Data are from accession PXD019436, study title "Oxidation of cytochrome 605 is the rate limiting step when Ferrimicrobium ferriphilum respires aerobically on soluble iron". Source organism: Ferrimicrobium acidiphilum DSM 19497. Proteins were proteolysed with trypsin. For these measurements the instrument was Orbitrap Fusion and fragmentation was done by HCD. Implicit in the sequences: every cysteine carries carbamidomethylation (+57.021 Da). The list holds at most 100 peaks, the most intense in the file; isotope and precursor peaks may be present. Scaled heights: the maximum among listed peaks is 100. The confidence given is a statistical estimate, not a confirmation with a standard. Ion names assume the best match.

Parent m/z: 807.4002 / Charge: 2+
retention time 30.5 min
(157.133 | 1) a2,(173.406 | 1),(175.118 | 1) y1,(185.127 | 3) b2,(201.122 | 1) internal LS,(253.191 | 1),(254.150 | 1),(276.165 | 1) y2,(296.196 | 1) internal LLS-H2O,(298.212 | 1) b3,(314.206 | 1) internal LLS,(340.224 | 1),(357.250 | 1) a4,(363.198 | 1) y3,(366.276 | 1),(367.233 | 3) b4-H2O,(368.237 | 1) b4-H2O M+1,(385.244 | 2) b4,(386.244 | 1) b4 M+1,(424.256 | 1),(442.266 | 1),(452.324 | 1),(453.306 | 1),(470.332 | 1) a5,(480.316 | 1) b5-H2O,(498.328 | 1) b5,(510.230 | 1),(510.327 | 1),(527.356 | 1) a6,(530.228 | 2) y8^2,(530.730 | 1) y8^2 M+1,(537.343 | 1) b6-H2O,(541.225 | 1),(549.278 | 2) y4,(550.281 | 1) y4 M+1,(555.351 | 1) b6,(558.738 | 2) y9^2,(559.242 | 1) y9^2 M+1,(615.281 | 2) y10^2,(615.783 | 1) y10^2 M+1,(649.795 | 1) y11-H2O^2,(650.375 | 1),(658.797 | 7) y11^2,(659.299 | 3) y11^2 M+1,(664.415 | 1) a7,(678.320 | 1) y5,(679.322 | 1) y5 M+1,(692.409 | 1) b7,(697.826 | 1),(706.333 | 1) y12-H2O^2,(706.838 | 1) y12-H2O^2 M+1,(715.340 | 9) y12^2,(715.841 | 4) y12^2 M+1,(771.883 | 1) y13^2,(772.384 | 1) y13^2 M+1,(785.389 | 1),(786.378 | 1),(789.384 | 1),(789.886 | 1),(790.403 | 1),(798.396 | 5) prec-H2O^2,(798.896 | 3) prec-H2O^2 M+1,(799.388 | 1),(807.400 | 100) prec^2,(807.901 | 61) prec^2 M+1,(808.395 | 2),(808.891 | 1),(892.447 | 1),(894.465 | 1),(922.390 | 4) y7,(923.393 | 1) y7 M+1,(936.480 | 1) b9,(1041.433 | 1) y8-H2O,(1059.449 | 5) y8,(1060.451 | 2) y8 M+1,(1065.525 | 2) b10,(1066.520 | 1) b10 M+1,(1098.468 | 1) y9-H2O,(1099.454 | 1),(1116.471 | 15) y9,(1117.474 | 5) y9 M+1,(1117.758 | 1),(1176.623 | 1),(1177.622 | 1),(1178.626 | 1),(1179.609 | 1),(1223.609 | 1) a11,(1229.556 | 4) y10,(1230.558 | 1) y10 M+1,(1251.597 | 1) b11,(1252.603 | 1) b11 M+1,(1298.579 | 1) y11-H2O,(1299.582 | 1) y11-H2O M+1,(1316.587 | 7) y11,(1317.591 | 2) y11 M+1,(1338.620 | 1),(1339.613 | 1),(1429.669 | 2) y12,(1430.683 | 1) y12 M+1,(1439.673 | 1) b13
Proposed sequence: ALLSLGHDEEWSTR, probability 0.99
Modifications: none; Theoretical neutral mass: 1612.7845 Da; Error: +0.8 ppm; Matched intensity: 96%; Backbone bonds with an ion: 12 of 13; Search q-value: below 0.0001; Protein match: N,N-dimethylformamidase beta subunit-like C-terminal domain-containing protein (FEAC_25180, A0A0D8FRJ6); Location: 304-317; Taxon: Ferrimicrobium acidiphilum; Residues the ladder does not order: D8-E9